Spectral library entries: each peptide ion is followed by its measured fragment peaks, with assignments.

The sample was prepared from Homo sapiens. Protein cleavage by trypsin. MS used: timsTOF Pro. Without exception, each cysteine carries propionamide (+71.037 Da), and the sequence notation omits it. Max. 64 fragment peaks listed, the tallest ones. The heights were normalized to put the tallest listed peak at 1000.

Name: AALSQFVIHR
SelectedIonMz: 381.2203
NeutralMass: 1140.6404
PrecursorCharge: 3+
peakList:
  216.101: 126
  230.137: 38
  234.127: 34
  239.106: 39
  257.168: 35
  295.155: 162  # y2-NH3
  297.177: 36
  300.132: 38
  312.179: 156  # y2
  313.680: 47
  314.134: 34
  318.148: 57
  329.179: 40
  330.189: 45
  343.199: 33  # b4
  347.142: 42
  356.102: 36
  363.166: 126  # internal SQF
  372.212: 35
  373.223: 39
  391.722: 241  # y6-NH3^2+
  391.750: 35
  392.235: 55
  399.215: 69
  400.204: 35
  408.238: 72  # y3-NH3
  419.240: 36
  422.128: 34
  423.234: 58
  425.263: 423  # y3
  425.280: 36
  434.248: 42
  440.731: 36
  464.303: 58
  466.181: 48
  470.280: 48
  470.297: 38
  478.246: 38
  498.284: 50
  511.279: 36
  524.333: 595  # y4
  527.340: 38
  536.322: 132
  547.160: 34
  560.290: 34
  629.319: 175
  630.355: 53
  647.386: 59
  664.382: 34
  664.415: 341
  665.432: 34
  671.399: 1000  # y5
  767.421: 33
  782.432: 126  # y6-NH3
  785.406: 66
  785.449: 34
  799.457: 208  # y6
  800.472: 60
  869.457: 80  # y7-NH3
  869.478: 50
  880.446: 34
  886.490: 379  # y7
  886.517: 53
  889.487: 33
Probability: 0.99

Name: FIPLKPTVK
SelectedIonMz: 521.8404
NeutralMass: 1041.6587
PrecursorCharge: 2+
peakList:
  233.168: 93  # a2
  240.174: 15
  242.185: 14  # internal LK
  246.179: 22  # y2
  254.190: 16
  261.162: 21  # b2
  279.207: 15
  280.165: 56  # internal PTV-H2O
  281.212: 16
  298.178: 46  # internal PTV
  299.185: 15
  305.213: 18
  309.203: 21
  309.700: 15
  325.229: 16
  329.220: 26  # y3-H2O
  339.243: 53  # internal PLK
  347.231: 77  # y3
  357.215: 82
  367.243: 33
  369.754: 13
  380.219: 13
  381.251: 23
  382.244: 15
  382.755: 24  # y7-H2O^2+
  383.262: 18
  389.870: 15
  391.763: 183  # y7^2+
  398.285: 16
  408.260: 53
  426.274: 225  # y4-H2O
  429.231: 17
  444.284: 952  # y4
  445.311: 19
  448.304: 14  # y8^2+
  451.184: 16
  453.799: 20
  454.270: 35
  463.260: 17
  464.259: 19
  492.552: 20
  498.202: 13
  498.286: 17
  508.319: 21
  519.333: 64
  528.355: 30
  536.356: 14
  537.331: 39
  539.351: 23
  554.370: 135  # y5-H2O
  555.351: 29  # y5-NH3
  557.381: 15
  572.376: 398  # y5
  587.361: 25
  608.413: 28
  618.403: 76
  636.410: 263  # internal PLKPTV
  654.416: 48
  685.462: 392  # y6
  702.395: 25
  764.508: 38  # y7-H2O
  766.504: 20
  782.515: 1000  # y7
  896.611: 15
Probability: 0.99